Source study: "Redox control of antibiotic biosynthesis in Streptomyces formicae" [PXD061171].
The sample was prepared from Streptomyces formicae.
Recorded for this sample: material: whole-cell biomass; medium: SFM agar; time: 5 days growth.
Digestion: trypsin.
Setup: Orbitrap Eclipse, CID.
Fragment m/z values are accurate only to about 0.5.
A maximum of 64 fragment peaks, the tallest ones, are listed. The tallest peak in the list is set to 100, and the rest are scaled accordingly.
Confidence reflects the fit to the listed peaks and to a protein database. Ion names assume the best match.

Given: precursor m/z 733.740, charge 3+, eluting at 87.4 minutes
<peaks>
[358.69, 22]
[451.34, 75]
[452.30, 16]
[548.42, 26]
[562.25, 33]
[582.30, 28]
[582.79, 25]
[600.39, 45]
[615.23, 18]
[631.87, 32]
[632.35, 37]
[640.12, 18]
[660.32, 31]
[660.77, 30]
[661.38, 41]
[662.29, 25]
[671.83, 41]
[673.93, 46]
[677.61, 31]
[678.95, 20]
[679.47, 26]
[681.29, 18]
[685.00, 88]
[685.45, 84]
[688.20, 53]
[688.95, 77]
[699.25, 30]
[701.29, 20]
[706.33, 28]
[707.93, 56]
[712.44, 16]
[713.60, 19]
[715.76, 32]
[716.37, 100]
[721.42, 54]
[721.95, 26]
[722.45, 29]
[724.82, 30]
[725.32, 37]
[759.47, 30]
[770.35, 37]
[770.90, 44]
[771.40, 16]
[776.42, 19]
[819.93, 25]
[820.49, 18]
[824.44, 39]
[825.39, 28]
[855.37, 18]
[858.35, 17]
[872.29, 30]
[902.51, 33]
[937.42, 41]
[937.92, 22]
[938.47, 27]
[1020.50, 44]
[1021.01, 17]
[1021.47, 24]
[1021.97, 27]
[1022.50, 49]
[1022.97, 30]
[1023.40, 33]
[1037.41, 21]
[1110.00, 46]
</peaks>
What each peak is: 562.25 y6; 661.38 y7 +V; 824.44 y8 +Y; 582.30 b7^2+; 688.20 b9^2+ +VL; 770.35 b10^2+ +Y; 819.93 b11^2+ +V; 855.37 b12^2+ +A; 679.47 b9-18^2+; 631.87 y12^2+ or b8^2+; 937.42 y9 or b5
Candidate: [+304.2071]-RLESFPEVLYVATGGTR [90%]
Theoretical neutral mass: 2198.2020 Da | Share of listed intensity explained: 17% | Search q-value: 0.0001 | Protein match: Adenosylcobinamide kinase (KY5_2157, A0A291Q6Q4) | Location: 246-262 | Precursor neutral mass: 2198.198 Da | Residues the ladder does not order: R1-E7, V8-L9, T13-R17